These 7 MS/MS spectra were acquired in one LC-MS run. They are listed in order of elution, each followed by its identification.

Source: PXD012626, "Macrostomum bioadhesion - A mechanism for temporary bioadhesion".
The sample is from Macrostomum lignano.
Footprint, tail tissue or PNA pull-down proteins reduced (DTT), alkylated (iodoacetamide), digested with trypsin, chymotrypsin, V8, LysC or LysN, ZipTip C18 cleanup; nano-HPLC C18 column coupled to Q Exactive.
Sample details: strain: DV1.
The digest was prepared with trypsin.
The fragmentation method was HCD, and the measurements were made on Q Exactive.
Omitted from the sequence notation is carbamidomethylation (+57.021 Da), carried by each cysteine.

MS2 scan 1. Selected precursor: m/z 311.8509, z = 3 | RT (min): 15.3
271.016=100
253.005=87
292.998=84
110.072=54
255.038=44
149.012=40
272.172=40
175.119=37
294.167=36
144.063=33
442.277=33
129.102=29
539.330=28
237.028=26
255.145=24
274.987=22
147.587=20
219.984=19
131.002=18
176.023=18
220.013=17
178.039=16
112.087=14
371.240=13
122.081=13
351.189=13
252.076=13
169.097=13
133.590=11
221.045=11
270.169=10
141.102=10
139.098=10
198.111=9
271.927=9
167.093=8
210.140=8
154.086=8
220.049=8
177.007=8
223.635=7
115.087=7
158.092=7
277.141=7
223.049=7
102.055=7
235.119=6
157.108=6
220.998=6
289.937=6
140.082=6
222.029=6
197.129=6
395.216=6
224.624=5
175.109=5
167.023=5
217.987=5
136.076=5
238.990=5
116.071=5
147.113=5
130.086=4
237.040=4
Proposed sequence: RHTPAVPR 0.99
Error: +0.5 ppm
Matched peaks:
110.07 Imm-H
272.17 y2
175.12 y1
294.17 b2
442.28 y4
539.33 y5
255.15 y2-NH3
147.59 b2^2
112.09 Imm-R-NH3
371.24 y3
270.17 y5^2
198.11 b3^2
158.09 y1-NH3
277.14 b2-NH3
157.11 y1-H2O
395.22 b3

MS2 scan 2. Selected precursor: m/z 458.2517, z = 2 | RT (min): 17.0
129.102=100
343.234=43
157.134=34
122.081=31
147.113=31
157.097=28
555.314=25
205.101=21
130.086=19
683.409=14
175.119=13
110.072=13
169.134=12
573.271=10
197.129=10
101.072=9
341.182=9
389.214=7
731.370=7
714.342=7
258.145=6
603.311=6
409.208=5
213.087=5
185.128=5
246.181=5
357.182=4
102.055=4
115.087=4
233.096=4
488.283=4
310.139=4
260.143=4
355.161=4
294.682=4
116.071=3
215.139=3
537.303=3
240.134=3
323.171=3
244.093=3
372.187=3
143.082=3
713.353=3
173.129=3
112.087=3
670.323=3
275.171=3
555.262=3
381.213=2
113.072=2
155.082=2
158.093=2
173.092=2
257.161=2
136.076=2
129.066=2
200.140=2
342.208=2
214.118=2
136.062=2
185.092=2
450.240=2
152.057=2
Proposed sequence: TMKPDPVK 0.99
Error: -0.8 ppm
Matched peaks:
129.10 y1-H2O
343.23 y3
147.11 y1
555.31 y5
205.10 a2
130.09 y1-NH3
683.41 y6
573.27 b5
341.18 internal-KPD
409.21 internal-PDPV
246.18 y2
233.10 b2
310.14 internal-PDP
537.30 y5-H2O
670.32 b6
555.26 b5-H2O
342.21 y6^2

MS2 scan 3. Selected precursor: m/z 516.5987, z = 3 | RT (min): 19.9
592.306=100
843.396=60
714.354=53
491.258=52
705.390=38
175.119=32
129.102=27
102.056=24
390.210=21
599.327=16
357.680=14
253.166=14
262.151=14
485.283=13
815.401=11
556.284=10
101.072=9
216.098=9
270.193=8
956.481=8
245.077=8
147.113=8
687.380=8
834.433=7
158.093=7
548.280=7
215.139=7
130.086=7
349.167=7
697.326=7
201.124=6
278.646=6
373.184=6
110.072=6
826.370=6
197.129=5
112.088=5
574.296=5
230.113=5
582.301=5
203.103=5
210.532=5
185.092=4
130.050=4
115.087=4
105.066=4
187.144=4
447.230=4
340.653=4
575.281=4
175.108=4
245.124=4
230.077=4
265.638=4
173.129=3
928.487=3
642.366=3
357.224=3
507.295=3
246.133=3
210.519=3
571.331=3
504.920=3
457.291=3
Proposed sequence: LRSQNDELTTQSR 0.99
Error: +2.8 ppm
Matched peaks:
592.31 y5
843.40 b7
714.35 b6
491.26 y4
705.39 y6
175.12 y1
102.06 Imm-E
390.21 y3
599.33 b5
357.68 b6^2
253.17 b2-NH3
262.15 y2
485.28 b4
815.40 a7
101.07 Imm-Q
216.10 internal-SQ
270.19 b2
956.48 b8
245.08 internal-DE
687.38 y6-H2O
834.43 y7
158.09 y1-NH3
215.14 internal-LT
349.17 b6-NH3^2
697.33 b6-NH3
373.18 y3-NH3
826.37 b7-NH3
197.13 internal-LT-H2O
112.09 Imm-R-NH3
574.30 y5-H2O
230.11 internal-TQ
582.30 b5-NH3
203.10 internal-TT
185.09 internal-TT-H2O
187.14 internal-LT-CO
575.28 y5-NH3
175.11 internal-TT-CO
245.12 y2-NH3
230.08 internal-ND
928.49 a8
357.22 b3
246.13 y4^2
571.33 a5
457.29 a4

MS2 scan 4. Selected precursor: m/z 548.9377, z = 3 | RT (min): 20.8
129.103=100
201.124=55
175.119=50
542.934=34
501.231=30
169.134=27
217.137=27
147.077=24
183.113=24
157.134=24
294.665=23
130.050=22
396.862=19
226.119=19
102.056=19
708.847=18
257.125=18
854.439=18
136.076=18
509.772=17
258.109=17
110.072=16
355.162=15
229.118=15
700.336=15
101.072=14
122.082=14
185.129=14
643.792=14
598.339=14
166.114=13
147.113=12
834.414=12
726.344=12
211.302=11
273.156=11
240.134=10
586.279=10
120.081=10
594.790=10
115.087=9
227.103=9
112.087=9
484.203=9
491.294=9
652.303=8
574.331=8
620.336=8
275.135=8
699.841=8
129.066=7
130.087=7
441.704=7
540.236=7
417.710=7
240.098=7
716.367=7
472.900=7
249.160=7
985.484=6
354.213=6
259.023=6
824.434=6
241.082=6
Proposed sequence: EVLDAEREDQERR 0.99
Error: +3.0 ppm; Protein's organism: Macrostomum lignano
Matched peaks:
201.12 a2
175.12 y1
542.93 parent-H2O^3
294.67 y4^2
102.06 a1
708.85 y11^2
229.12 b2
700.34 y11-NH3^2
101.07 Imm-Q
643.79 y10-NH3^2
166.11 y2^2
586.28 y9-NH3^2
594.79 y9^2
112.09 Imm-R-NH3
652.30 y10^2
699.84 y11-H2O^2
472.90 y11^3

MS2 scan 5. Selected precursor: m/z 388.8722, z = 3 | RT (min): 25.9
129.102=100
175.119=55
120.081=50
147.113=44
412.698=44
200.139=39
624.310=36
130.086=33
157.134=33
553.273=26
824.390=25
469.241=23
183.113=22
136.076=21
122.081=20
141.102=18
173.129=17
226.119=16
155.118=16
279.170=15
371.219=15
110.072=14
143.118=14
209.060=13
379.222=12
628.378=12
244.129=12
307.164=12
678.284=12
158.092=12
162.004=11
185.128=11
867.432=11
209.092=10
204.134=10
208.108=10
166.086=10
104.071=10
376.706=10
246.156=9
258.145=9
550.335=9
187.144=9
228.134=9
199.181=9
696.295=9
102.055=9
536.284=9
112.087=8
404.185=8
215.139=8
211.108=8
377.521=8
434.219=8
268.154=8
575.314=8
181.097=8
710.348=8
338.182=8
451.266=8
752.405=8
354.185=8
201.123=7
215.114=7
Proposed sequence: NLINDRYEK 0.99
Error: +1.1 ppm
Matched peaks:
129.10 y1-H2O
147.11 y1
412.70 y6^2
200.14 a2
130.09 y1-NH3
824.39 y6
469.24 y7^2
136.08 Imm-Y
258.15 y2-H2O
228.13 b2
102.06 Imm-E
112.09 Imm-R-NH3
404.19 y6-NH3^2
211.11 b2-NH3
710.35 y5

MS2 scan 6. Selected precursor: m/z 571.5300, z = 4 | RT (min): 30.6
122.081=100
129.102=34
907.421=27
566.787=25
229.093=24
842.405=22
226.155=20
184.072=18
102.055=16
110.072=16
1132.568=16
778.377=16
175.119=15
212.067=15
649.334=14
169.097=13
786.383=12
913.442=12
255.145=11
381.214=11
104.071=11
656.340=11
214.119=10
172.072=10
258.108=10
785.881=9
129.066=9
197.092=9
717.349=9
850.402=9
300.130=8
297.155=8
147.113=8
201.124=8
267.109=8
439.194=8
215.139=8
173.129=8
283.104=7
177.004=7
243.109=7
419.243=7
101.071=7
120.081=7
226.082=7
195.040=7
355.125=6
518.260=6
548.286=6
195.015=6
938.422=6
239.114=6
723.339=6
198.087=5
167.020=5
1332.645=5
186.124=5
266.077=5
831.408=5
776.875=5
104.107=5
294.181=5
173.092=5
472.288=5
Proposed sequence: VNGAEIEHTAEPKEETEIMR 0.99
Error: +2.6 ppm
Matched peaks:
907.42 y7
566.79 y9^2
102.06 Imm-E
110.07 Imm-H
1132.57 y9
778.38 y6
175.12 y1
649.33 y5
786.38 y13^2 M+1
214.12 b2
258.11 internal-GAE
785.88 y13^2
197.09 b2-NH3
717.35 y12^2
850.40 b8
439.19 internal-EHTA
243.11 internal-NGA
419.24 y3
518.26 y8^2
548.29 y4
1332.65 y11
186.12 a2
776.88 y13-H2O^2

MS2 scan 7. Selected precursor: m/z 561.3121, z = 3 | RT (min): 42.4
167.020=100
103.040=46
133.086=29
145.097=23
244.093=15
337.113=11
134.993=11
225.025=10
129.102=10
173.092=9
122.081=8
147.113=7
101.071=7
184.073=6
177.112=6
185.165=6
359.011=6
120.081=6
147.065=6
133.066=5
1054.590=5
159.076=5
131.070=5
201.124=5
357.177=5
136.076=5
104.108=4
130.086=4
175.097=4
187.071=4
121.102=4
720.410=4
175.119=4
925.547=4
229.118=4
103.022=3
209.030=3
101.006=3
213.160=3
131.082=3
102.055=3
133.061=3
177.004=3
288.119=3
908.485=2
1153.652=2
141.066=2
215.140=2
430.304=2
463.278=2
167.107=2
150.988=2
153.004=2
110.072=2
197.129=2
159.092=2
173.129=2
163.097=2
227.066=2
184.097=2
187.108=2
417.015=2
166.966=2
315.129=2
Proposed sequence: TADQLVESGTHILAVK 0.90
Error: +5.8 ppm
Matched peaks:
145.10 a2
129.10 y1-H2O
173.09 b2
147.11 y1
101.07 Imm-Q
1054.59 y10
130.09 y1-NH3
925.55 y9
102.06 Imm-E
288.12 b3
1153.65 y11
430.30 y4
463.28 y9^2
110.07 Imm-H